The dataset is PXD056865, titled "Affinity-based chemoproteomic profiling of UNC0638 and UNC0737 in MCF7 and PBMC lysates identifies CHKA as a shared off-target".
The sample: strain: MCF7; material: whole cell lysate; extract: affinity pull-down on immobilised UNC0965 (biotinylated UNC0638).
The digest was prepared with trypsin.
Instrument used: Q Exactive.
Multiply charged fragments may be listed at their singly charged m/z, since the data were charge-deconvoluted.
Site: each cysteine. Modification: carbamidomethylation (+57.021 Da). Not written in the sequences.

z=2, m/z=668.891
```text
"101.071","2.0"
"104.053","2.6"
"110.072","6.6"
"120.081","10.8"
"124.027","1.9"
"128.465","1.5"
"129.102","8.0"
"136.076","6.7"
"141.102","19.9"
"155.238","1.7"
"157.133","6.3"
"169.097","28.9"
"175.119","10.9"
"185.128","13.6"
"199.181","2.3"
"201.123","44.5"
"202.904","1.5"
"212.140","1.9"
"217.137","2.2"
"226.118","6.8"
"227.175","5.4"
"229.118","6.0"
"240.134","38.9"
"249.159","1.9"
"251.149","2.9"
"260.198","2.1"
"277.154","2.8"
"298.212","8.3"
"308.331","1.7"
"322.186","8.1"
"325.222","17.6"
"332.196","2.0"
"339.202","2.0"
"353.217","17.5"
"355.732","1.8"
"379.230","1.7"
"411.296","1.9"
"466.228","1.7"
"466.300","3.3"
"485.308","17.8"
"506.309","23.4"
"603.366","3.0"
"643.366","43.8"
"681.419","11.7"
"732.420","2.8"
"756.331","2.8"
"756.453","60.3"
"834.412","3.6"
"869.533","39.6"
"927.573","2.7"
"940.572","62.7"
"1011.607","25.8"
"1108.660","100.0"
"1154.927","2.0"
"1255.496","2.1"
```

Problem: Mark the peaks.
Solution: y1 175.119, y4 506.309, y5 643.366, y6 756.453, y7 869.533, y8 940.572, y9 1011.607, y10 1108.660, b2 229.118, a2 201.123, internal PA-CO 141.102, internal AI-CO 157.133, internal PA 169.097, internal AI 185.128, internal IL-CO 199.181, internal IL 227.175, internal PAA 240.134, internal LH 251.149, internal AIL 298.212, internal LHA 322.186, internal AFL 332.196, internal IPAA 353.217, internal PAAIL 466.300, Imm-H 110.072, Imm-F 120.081

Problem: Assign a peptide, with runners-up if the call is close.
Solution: DIPAAILHAFLR
Assignment confidence: very high, 99%

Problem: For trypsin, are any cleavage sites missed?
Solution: None.

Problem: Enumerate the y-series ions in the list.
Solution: y1, y4, y5, y6, y7, y8, y9 and y10.

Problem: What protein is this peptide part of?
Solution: Up-regulator of cell proliferation (URGCP, Q8TCY9), residues 794 to 805.